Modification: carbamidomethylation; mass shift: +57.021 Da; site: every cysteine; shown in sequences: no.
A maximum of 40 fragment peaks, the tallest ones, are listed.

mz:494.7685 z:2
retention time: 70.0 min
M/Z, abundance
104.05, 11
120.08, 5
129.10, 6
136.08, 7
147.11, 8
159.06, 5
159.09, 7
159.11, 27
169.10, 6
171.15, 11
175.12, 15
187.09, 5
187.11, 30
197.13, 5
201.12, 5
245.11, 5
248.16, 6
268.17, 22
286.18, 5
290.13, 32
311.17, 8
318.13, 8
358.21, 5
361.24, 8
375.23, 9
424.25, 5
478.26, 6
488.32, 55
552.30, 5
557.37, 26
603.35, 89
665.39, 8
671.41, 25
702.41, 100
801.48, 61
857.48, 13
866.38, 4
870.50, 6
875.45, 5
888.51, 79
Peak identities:
147.11 → y1
248.16 → y2
361.24 → y3
557.37 → y5
671.41 → y6
857.48 → y7
318.13 → b2
129.10 → y1-H2O
290.13 → a2
104.05 → imm(M)
159.09 → imm(W)
Top candidate: MWNPVLTK
Probability: 0.99
Next best: nothing close
PTMs: none; Elemental formula: C46H73N11O11S; Calculated monoisotopic mass: 987.5212 Da; Share of listed intensity explained: 20%; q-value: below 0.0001; Measured neutral mass: 987.522 Da

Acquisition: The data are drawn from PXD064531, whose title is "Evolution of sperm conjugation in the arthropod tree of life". Recorded for this sample: organism: Cuerna striata; material: spermatostyles (pooled from several males); extract: SDS-PAGE gel slice, in-gel tryptic digest; fraction: gel slice 2. Enzymatic digestion was performed using trypsin. Instrument used: Orbitrap Fusion Lumos.